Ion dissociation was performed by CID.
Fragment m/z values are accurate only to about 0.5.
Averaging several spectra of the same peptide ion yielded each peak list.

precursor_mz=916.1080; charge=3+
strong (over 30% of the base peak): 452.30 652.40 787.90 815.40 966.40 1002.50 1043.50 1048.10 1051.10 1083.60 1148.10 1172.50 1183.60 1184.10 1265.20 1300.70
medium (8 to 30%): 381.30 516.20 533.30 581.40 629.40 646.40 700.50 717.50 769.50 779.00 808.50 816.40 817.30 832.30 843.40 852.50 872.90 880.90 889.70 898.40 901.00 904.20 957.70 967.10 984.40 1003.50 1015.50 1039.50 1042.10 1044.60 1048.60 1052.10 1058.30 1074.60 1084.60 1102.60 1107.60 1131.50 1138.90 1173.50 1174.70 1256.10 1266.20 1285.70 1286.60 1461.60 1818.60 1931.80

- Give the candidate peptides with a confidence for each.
  QFSGLIADGIESDQLEDIYAEAYAK
Confidence in the match: very high, 98%

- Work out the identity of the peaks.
  - 381.30: y3 +YAK
- 452.30: y4 +A
- 581.40: y5 +E
- 652.40: y6 +A
- 815.40: y7 +Y
- 1043.50: y9 +DI
- 1172.50: y10 +E
- 1285.70: y11 +L
- 808.50: y14++ +SDQ
- 872.90: y15++ +E
- 1015.50: y18++ +DGI
- 1051.10: y19++ +A
- 1107.60: y20++ +I
- 533.30: b5
- 646.40: b6 +I
- 717.50: b7 +A
- 832.30: b8 +D
- 1002.50: b10 +GI
- 1131.50: b11 +E
- 1461.60: b14 +SDQ
- 787.90: b15++ +L
- 852.50: b16++ +E
- 1931.80: b18 +DI
- 966.40: b18++
- 1048.10: b19++ +Y
- 1083.60: b20++ +A
- 1148.10: b21++ +E
- 1183.60: b22++ +A
- 1265.20: b23++ +Y
- 1300.70: b24++ +A
- 1042.10: y19-H2O++
- 516.20: b5-NH3
- 629.40: b6-NH3
- 779.00: b15-H2O++
- 843.40: b16-H2O++
- 901.00: b17-H2O++
- 1074.60: b20-H2O++
- 1256.10: b23-H2O++
- 957.70: b18-H2O++ or y17++
- 816.40: y7 iso1
- 1003.50: b10 iso1
- 1044.60: y9 iso1
- 1173.50: y10 iso1